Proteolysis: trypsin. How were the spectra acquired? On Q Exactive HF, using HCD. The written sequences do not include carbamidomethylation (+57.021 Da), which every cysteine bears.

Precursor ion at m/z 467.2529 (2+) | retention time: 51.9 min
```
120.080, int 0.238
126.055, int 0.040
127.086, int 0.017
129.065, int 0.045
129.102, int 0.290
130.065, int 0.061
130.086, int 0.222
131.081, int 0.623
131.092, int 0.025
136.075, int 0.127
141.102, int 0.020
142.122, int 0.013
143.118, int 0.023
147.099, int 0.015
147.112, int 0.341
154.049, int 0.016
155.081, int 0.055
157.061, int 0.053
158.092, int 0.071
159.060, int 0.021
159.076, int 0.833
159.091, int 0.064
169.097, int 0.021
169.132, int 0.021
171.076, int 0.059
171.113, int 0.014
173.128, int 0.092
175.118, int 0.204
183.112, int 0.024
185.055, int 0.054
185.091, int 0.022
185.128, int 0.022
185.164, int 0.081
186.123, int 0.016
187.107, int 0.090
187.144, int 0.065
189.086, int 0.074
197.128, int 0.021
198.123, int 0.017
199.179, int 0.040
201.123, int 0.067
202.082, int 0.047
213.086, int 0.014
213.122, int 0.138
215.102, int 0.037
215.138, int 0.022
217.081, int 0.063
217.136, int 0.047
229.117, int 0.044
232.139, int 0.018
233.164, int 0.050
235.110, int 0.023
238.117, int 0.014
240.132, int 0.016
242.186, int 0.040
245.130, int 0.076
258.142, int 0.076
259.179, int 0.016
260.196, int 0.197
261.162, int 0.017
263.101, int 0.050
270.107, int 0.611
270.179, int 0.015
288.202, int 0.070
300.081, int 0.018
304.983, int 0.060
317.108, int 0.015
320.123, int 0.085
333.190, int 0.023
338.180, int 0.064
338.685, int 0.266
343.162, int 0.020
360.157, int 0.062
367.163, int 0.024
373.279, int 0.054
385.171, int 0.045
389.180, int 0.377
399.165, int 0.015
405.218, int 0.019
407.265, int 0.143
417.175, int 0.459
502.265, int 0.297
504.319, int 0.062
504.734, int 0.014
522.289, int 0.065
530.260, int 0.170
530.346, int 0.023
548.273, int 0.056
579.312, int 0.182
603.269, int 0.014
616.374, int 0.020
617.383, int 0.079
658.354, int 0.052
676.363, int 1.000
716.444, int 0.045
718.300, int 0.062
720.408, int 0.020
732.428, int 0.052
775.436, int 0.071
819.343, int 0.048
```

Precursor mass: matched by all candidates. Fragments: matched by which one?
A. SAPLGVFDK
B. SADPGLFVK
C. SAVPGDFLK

Choose C, SAVPGDFLK. Matched b and y fragment ions: 3 for A, 3 for B and 10 for C.

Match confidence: high, 99%
Fragment annotation: [(120.080, "immonium F"), (127.086, "internal PG-CO"), (129.102, "y1-H2O"), (130.086, "y1-NH3"), (131.081, "a2"), (143.118, "internal AV-CO"), (147.112, "y1"), (155.081, "internal PG"), (159.076, "b2"), (169.132, "internal VP-CO"), (171.113, "internal AV"), (197.128, "internal VP"), (240.132, "b3-H2O"), (242.186, "y2-H2O"), (258.142, "b3"), (260.196, "y2"), (263.101, "internal DF"), (270.107, "internal PGD"), (320.123, "internal GDF"), (338.685, "y6²⁺"), (407.265, "y3"), (417.175, "internal PGDF"), (522.289, "y4"), (530.260, "internal PGDFL"), (579.312, "y5"), (658.354, "y6-H2O"), (676.363, "y6"), (775.436, "y7")]